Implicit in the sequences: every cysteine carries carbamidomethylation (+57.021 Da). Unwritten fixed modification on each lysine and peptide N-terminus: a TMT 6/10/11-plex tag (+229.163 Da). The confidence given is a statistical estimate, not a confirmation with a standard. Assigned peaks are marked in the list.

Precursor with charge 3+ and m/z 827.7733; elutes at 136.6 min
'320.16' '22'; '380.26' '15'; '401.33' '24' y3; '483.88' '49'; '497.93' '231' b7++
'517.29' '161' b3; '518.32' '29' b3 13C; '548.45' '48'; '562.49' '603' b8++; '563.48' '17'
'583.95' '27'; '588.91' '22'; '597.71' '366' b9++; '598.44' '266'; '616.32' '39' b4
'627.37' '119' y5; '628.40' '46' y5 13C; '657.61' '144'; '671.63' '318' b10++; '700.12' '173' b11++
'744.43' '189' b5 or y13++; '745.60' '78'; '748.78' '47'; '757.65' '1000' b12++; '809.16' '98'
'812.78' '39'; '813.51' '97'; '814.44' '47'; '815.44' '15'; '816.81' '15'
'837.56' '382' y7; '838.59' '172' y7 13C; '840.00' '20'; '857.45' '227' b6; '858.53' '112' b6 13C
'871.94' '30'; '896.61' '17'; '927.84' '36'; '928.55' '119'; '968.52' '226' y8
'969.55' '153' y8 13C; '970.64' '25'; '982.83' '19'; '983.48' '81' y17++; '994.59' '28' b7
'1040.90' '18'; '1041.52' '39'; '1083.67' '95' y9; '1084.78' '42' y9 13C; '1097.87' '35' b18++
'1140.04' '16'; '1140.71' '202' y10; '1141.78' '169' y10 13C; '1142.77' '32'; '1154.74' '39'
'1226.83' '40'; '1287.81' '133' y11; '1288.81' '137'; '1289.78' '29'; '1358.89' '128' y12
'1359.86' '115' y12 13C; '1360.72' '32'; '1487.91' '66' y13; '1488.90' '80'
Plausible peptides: {"ATDVQIHEAFGDMPLPEILR": "99%"}
Mods: only the fixed ones | Calculated monoisotopic mass: 2480.2936 Da | Precursor mass error: +1.8 ppm | Matched intensity: 76% | Bond coverage: 13 of 19 | Species: Paratrimastix pyriformis | Order not shown by the fragments: A1-D3, Q5-I6, P14-L15, P16-E17, L19-R20

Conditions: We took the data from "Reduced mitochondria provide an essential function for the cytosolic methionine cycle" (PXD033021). Organism(s): Paratrimastix pyriformis. Sample details: material: cells; tmt channels: differential centrifugation subcellular fractions (LOPIT). Proteins were proteolysed with trypsin. The peptide ions were fragmented by CID; the mass spectrometer was Orbitrap Fusion. Fragment m/z values are accurate only to about 0.5.